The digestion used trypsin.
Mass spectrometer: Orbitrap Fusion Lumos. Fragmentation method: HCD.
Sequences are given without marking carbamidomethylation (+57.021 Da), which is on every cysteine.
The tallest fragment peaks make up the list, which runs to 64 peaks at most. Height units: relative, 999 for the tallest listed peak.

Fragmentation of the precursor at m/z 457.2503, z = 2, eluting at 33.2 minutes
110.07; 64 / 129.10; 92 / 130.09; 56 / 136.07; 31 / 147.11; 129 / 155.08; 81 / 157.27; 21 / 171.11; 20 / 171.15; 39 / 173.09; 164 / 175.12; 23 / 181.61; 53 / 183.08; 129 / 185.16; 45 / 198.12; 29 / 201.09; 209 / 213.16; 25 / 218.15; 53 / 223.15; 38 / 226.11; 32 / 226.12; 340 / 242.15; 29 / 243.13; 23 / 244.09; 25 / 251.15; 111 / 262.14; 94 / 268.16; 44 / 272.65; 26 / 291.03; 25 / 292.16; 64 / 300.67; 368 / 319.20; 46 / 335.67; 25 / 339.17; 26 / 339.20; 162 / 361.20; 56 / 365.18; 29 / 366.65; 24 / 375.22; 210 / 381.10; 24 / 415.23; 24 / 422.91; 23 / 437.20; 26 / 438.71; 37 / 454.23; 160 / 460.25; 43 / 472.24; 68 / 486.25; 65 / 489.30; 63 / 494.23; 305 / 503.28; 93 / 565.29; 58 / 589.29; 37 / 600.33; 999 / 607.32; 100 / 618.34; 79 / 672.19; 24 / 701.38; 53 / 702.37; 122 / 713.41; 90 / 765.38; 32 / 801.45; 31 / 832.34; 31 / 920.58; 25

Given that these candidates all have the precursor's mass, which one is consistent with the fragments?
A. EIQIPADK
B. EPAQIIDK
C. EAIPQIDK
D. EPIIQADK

EAIPQIDK, candidate C. Number of matched b and y ions: 3 for A, 3 for B, 8 for C and 2 for D.

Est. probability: 99%
Ion assignments: y5 at 600.33; y5 2+ at 300.67; internal PQ at 226.12; y3 at 375.22; b2 at 201.09; a2 at 173.09; internal IPQ at 339.20; internal PQID at 454.23; b2-H2O at 183.08; y1 at 147.11; y2 at 262.14; y4 at 503.28; y1-H2O at 129.10; y6 at 713.41; y4-NH3 at 486.25; y5-NH3 2+ at 292.16; y1-NH3 at 130.09; internal QI at 242.15; internal PQ-CO at 198.12